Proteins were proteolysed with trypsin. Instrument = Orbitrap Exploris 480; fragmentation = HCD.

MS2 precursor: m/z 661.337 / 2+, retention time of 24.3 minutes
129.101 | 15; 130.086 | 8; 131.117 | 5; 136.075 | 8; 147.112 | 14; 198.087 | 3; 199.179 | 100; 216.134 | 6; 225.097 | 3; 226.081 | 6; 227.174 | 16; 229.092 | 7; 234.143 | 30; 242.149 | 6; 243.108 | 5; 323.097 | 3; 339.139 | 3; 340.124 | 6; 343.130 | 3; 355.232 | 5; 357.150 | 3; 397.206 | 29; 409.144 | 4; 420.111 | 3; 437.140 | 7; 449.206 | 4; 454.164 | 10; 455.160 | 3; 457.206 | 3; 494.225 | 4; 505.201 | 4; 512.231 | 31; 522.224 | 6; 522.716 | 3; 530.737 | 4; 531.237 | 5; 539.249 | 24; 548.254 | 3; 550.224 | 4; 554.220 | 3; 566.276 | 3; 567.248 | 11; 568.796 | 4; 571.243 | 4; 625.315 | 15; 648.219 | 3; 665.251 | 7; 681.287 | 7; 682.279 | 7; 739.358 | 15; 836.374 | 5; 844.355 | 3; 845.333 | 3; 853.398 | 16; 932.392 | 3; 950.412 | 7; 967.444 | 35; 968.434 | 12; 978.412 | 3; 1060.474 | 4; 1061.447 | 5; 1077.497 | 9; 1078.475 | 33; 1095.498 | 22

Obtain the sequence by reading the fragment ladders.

Precursor m/z = 661.337, charge = 2+, neutral mass = 1320.659 Da.

Stepping through the y ions from the C-terminus, beginning from water plus a proton (19.018):
y1 147.112: +128.094 = K
y2 234.143: +87.031 = S
y3 397.206: +163.063 = Y
y4 512.231: +115.025 = D
y5 625.315: +113.084 = L/I
y6 739.358: +114.043 = N
y7 853.398: +114.040 = N
y8 967.444: +114.046 = N
y9 1095.498: +128.054 = Q
How far from the last y ion to MH+? 226.17 = tentatively L/I + L/I

Here is the b series, read from the N-terminus and starting from a proton (1.007):
b2 227.174: +226.167 = tentatively L/I + L/I
b3 355.232: +128.058 = Q

These singly charged ions give only part of the sequence: <gap 226.167>QNNNLDYSK. L is written for L/I.

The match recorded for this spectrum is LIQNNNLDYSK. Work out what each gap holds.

226.167 = LI (calculated 226.168)
Whole peptide: calculated 1320.667 Da, measured 1320.659.

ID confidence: confident, 99%
Interpreted peaks: y1-H2O at 129.101, y1-NH3 at 130.086, Imm-Y at 136.075, y1 at 147.112, a2 at 199.179, y2-H2O at 216.134, b2 at 227.174, int(NN) at 229.092, y2 at 234.143, int(IQ) at 242.149, int(QN) at 243.108, b3 at 355.232, int(QNN) at 357.150, y3 at 397.206, y4-H2O at 494.225, y4 at 512.231, y9-H2O^2+ at 539.249, y9^2+ at 548.254, y5 at 625.315, y6 at 739.358, y7-NH3 at 836.374, y7 at 853.398, y8-NH3 at 950.412, y8 at 967.444, y9-H2O at 1077.497, y9-NH3 at 1078.475, y9 at 1095.498